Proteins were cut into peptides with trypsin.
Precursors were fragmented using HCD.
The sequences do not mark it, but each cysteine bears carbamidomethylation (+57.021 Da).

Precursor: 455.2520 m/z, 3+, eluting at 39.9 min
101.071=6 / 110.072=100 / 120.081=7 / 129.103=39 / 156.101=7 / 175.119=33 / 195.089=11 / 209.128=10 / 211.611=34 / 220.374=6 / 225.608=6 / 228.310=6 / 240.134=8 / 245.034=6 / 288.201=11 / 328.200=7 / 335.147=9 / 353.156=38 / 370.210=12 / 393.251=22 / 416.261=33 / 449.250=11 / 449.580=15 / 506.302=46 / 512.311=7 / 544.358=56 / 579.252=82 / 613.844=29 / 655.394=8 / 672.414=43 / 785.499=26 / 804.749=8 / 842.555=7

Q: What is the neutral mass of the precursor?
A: Mass (neutral) 1362.734 Da, computed as (m/z − 1.00728) × 3.

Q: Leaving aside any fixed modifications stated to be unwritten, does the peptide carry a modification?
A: No reportable modification.

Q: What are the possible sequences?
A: HGASPELQKQIR
How sure: almost certain
Alternative assignments: none

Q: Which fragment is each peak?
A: Imm-H 110.07; b_6 579.25; y_4 544.36; y_8(2+) 506.30; y_5 672.41; b_4 353.16; y_3 416.26; y_1 175.12; y_11(2+) 613.84; y_6 785.50; y_6(2+) 393.25; parent-NH3(3+) 449.58; parent-H2O(3+) 449.25; b_2 195.09; y_2 288.20; b_4-H2O 335.15; y_5-NH3 655.39; y_5-NH3(2+) 328.20; Imm-Q 101.07; b_5(2+) 225.61

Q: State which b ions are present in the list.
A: b2, b4, b5 and b6.

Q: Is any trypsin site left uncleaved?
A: Yes, 1; the enzyme did not cut after K9.

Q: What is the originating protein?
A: Peroxisomal membrane protein 11B (PEX11B, O96011), residues 35 to 46.